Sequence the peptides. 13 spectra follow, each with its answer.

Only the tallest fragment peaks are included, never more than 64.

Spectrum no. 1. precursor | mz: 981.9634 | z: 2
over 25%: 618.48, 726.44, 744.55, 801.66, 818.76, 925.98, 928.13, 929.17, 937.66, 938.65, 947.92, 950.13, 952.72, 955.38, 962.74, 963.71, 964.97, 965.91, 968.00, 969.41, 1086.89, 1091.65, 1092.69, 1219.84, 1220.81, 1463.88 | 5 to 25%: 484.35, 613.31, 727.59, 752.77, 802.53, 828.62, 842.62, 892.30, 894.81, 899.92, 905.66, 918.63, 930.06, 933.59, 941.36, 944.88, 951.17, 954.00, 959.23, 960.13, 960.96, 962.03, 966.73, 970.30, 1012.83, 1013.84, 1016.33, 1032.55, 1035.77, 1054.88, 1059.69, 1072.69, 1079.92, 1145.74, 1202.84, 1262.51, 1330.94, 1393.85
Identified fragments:
b5-H2O: 613.31
y5: 618.48
b6-H2O: 726.44
b6: 744.55
y7: 818.76
y8: 905.66
y9: 962.74
y10: 1091.65
y10 iso1: 1092.69
b10: 1145.74
y11-NH3: 1202.84
y11: 1219.84
y11 iso1: 1220.81
Best hit: EEEDQIQEGSSITQLEK (confidence 0.90)

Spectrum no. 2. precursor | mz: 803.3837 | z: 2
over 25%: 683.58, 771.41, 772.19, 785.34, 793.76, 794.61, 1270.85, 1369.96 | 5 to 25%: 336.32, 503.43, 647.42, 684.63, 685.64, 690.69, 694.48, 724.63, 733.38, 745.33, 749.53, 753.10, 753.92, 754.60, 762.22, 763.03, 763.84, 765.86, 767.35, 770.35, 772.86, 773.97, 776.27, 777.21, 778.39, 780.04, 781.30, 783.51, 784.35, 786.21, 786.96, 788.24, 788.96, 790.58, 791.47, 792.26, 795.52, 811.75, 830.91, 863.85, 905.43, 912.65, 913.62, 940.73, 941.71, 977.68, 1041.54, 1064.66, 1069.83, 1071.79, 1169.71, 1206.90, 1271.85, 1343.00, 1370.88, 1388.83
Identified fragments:
b3: 336.32
b6: 694.48
b7-H2O: 791.47
y8: 912.65
y9: 1041.54
b9: 1071.79
y10: 1169.71
y11: 1270.85
y12: 1369.96
b12: 1388.83
Best hit: VHVTQEDFDM[+15.9949]AVAK (confidence 0.99)

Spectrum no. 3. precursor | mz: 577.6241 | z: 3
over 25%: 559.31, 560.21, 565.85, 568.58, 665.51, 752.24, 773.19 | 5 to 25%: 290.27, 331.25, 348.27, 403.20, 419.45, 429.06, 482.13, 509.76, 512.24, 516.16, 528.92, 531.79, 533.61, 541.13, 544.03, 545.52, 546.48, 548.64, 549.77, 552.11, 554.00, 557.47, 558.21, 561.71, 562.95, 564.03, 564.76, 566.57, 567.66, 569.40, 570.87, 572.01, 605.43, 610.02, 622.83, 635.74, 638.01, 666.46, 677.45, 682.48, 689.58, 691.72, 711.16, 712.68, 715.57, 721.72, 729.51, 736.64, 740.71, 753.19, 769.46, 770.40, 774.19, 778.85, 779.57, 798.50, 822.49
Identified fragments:
y2: 290.27
y6++: 403.20
y9++: 531.79
y12++: 665.51
y5: 677.45
y13++: 729.51
y14++: 773.19
b15++: 778.85
y15++: 822.49
Best hit: SVSKPVAAADKEEEDR (confidence 0.99)

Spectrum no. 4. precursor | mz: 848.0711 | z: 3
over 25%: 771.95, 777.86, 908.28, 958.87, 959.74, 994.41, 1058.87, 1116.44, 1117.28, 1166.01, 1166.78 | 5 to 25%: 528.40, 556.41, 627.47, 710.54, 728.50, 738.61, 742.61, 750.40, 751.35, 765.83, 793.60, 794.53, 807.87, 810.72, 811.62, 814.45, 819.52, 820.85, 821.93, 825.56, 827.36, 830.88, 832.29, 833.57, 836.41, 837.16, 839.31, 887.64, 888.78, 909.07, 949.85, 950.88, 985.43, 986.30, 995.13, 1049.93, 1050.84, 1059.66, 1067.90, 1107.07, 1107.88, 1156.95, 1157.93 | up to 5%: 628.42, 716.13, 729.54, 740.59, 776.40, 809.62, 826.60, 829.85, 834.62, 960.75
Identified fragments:
b5: 556.41
b6: 627.47
b7: 728.50
y6: 750.40
b15++: 771.95
y14++: 793.60
y16++: 908.28
y17++: 958.87
y18++: 994.41
y19++: 1058.87
y20-H2O++: 1107.07
y20++: 1116.44
y21++: 1166.01
Best hit: LVVDEATNDDNSVVALHPETM[+15.9949]EK (confidence 0.90)

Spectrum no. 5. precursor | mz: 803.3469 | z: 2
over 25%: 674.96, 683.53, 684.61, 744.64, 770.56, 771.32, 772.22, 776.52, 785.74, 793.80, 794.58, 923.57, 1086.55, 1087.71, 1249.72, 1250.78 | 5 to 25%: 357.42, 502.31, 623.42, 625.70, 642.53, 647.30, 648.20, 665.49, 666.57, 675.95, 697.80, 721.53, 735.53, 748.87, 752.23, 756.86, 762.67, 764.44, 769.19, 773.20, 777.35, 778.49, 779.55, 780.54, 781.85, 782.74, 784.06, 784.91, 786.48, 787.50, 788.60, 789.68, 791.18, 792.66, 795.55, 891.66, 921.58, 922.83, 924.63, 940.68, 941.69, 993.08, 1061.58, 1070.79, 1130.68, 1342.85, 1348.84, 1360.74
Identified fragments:
b4: 357.42
b5-H2O: 502.31
y5: 623.42
y10++: 625.70
b6-H2O: 665.49
b6-H2O iso1: 666.57
y11++: 674.96
b6: 683.53
b7-H2O: 780.54
y8: 923.57
y8 iso1: 924.63
y9: 1086.55
y9 iso1: 1087.71
b10: 1130.68
y10: 1249.72
y10 iso1: 1250.78
y11: 1348.84
b12: 1360.74
Best hit: GTVVYYDGQM[+15.9949]DDAR (confidence 0.99)

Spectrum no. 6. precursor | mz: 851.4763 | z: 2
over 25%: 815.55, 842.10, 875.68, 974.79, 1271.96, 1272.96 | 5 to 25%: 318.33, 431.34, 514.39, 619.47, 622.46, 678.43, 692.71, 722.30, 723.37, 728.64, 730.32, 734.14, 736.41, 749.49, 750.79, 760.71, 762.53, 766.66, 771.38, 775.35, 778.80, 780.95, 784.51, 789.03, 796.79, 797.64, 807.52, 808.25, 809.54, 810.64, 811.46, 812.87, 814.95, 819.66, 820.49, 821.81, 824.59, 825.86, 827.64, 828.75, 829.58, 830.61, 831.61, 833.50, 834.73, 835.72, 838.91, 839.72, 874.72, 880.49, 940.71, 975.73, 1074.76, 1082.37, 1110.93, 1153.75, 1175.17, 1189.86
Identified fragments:
b3: 318.33
b4: 431.34
b7: 728.64
y7: 762.53
y14++: 766.66
b8-H2O: 809.54
b8-H2O iso1: 810.64
b8: 827.64
p-H2O++: 842.10
y8: 875.68
b9: 940.71
y9: 974.79
y9 iso1: 975.73
y12: 1271.96
y12 iso1: 1272.96
Best hit: LGM[+15.9949]IPTVVISSQELAK (confidence 0.90)

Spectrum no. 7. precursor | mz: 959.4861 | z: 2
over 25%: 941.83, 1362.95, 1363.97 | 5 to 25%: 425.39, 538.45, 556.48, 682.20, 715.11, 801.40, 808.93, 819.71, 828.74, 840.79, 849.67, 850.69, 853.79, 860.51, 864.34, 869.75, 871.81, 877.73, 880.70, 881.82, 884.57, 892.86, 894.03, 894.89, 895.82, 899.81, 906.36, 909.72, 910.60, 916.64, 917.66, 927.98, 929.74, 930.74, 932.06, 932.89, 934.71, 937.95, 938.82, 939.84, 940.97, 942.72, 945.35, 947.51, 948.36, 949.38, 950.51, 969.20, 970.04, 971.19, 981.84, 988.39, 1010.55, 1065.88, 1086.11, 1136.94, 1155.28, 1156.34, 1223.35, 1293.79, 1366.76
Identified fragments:
b4-H2O: 425.39
b5-H2O: 538.45
b5: 556.48
y11++: 682.20
b8-H2O: 877.73
b8: 895.82
y7: 909.72
a9: 981.84
y9: 1136.94
y11: 1362.95
y11 iso1: 1363.97
b12: 1366.76
Best hit: VEITIPELNPEMDVYR (confidence 0.90)

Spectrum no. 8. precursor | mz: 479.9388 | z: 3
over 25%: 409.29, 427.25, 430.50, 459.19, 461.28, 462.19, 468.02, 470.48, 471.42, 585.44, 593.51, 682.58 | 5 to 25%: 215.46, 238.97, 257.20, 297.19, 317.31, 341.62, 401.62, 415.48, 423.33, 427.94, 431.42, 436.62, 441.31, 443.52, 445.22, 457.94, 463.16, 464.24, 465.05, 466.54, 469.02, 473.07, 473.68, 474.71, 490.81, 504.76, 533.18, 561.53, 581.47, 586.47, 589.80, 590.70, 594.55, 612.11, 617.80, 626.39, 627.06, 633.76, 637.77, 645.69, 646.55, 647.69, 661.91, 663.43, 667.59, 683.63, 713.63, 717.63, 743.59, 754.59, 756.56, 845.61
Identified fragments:
y3: 317.31
b7++: 423.33
y4: 430.50
y4 iso1: 431.42
b4: 470.48
b9++: 561.53
b5: 585.44
b5 iso1: 586.47
y5: 593.51
y5 iso1: 594.55
b11++ or y11-H2O++: 646.55
b6: 682.58
b6 iso1: 683.63
y6: 756.56
b7: 845.61
Best hit: KLLDDPYYIGLK (confidence 0.99)

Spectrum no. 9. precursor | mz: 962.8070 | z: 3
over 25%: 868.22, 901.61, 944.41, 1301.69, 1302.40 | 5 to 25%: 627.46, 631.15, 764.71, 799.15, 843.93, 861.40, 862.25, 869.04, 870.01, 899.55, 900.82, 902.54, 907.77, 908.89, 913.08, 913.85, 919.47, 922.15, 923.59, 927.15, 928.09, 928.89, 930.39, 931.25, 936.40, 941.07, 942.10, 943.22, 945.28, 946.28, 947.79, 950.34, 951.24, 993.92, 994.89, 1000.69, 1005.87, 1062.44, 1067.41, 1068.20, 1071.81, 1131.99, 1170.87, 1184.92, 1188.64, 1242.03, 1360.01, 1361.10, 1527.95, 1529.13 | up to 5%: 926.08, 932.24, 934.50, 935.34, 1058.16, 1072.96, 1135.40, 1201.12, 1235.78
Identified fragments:
b11++: 631.15
y15++: 764.71
y9: 901.61
y9 iso1: 902.54
b16++: 908.89
b17++: 944.41
b8: 947.79
b18++: 993.92
y10: 1000.69
y11: 1071.81
y11 iso1: 1072.96
b21++: 1135.40
b22++: 1170.87
y13: 1301.69
b12: 1360.01
y15: 1527.95
y15 iso1: 1529.13
Best hit: EVQEPQHVLEAVPETEAVPDAAEEAAK (confidence 0.90)

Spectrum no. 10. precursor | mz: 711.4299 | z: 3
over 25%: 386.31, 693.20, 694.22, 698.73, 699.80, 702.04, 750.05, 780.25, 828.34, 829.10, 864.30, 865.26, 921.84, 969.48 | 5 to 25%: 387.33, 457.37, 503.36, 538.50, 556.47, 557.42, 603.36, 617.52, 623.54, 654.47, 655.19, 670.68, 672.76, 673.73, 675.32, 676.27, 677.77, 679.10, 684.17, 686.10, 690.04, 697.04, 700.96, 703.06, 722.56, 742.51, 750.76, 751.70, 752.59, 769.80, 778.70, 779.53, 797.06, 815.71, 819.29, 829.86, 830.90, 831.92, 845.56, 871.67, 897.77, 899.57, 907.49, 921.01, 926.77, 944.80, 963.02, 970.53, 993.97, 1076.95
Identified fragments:
y4: 503.36
b12++: 538.50
b14++: 623.54
b18++: 815.71
b19-H2O++: 864.30
Best hit: TPLAVGIVGPGLIGGTLLDQLK (confidence 0.90)

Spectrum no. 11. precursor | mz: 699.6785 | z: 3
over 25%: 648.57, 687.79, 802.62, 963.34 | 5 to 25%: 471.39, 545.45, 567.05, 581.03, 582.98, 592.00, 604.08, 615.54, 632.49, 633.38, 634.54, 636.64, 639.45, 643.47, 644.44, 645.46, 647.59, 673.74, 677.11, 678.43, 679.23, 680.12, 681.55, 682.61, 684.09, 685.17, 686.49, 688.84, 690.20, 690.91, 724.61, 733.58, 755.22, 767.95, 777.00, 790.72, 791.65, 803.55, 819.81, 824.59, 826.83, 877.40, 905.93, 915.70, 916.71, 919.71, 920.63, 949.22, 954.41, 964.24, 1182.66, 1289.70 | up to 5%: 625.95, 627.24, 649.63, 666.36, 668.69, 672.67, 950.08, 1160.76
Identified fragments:
b10++: 471.39
y5: 545.45
b12-H2O++: 582.98
b12++: 592.00
y6-NH3: 615.54
y6: 632.49
y6 iso1: 633.38
y12++: 647.59
b13++: 648.57
b15++: 733.58
y15++: 755.22
b16++: 777.00
y8: 802.62
y8 iso1: 803.55
y16++: 819.81
y18++: 905.93
y9: 915.70
y9 iso1: 916.71
y19++: 963.34
b12: 1182.66
Best hit: TADGDEGGTHQLIVASINNGK (confidence 0.99)

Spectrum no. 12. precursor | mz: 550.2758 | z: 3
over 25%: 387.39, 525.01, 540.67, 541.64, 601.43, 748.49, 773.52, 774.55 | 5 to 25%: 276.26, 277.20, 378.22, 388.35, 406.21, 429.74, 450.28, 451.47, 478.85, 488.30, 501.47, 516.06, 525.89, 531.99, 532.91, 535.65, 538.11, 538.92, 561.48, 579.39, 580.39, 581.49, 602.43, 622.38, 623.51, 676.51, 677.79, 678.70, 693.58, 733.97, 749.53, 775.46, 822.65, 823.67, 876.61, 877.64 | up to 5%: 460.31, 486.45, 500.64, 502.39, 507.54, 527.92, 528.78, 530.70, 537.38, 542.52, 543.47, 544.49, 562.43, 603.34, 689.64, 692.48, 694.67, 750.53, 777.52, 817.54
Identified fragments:
y7++: 387.39
b4: 486.45
y9-H2O++: 516.06
y9++: 525.01
y5: 561.48
y5 iso1: 562.43
b5: 601.43
b5 iso1: 602.43
y6: 676.51
y12++: 689.64
b6: 748.49
b6 iso1: 749.53
y7: 773.52
y7 iso1: 774.55
b7: 876.61
b7 iso1: 877.64
Best hit: RDTIDFKPDTGPMR (confidence 0.99)

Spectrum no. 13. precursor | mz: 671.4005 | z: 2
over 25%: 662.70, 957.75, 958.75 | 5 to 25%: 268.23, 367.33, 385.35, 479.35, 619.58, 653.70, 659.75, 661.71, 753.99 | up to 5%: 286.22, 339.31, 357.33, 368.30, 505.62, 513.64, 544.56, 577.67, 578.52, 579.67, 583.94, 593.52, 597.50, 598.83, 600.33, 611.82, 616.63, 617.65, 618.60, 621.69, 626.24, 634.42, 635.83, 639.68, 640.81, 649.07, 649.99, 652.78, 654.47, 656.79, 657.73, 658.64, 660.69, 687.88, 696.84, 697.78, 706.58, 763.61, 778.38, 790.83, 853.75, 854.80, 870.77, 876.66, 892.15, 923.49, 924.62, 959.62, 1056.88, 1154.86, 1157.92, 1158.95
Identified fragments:
b3-H2O: 268.23
b3: 286.22
a4: 357.33
b4-H2O: 367.33
b4-H2O iso1: 368.30
b4: 385.35
y6: 658.64
p-H2O++: 662.70
y9: 957.75
y9 iso1: 958.75
y10: 1056.88
y11: 1157.92
y11 iso1: 1158.95
Best hit: LATVPAMTVVALR (confidence 0.90)

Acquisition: Source species: Selaginella moellendorffii. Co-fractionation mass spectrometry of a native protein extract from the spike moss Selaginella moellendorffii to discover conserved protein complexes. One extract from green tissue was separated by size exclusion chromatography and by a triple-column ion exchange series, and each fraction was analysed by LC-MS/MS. Digest: trypsin. Instrument: Orbitrap Fusion Lumos. Fragment m/z values are accurate only to about 0.5.